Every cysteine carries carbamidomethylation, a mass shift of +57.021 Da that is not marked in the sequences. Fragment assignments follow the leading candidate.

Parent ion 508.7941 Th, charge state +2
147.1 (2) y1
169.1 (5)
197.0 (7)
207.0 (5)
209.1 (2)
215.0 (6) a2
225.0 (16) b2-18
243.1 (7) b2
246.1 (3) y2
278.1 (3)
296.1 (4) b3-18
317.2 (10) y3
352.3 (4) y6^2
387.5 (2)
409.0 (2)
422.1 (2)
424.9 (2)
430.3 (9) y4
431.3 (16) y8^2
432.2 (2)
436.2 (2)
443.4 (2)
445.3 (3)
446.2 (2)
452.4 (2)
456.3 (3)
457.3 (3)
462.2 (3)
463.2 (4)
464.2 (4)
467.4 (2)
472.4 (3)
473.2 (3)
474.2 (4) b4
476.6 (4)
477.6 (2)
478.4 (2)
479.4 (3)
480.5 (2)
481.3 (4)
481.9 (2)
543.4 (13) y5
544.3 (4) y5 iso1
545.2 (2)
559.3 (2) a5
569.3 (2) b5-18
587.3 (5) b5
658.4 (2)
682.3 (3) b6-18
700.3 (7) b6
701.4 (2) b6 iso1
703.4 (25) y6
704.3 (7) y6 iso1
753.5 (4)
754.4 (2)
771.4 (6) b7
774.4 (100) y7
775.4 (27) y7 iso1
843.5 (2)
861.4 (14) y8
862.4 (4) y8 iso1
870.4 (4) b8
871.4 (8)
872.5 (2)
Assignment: [Acetyl]-LSACLLAVK - moderate, 75% / other - very weak, 25%
Observed mass: 1015.574 Da

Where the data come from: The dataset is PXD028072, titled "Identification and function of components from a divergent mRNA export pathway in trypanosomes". Sample from Trypanosoma cruzi Dm28c. The study looks for protein interactors of the mRNA export factors TcSub2 and TceIF4AIII in Trypanosoma cruzi, to find new parts of the trypanosome mRNA maturation and export machinery. Each bait purification is paired with a wild-type control purification. Recorded for this sample: strain: Dm28c; treatment: pull-down bait TcSub2. Proteolysis: trypsin. MS/MS acquired on LTQ Orbitrap XL ETD. Fragments were measured at unit resolution, so match them within 0.5 m/z.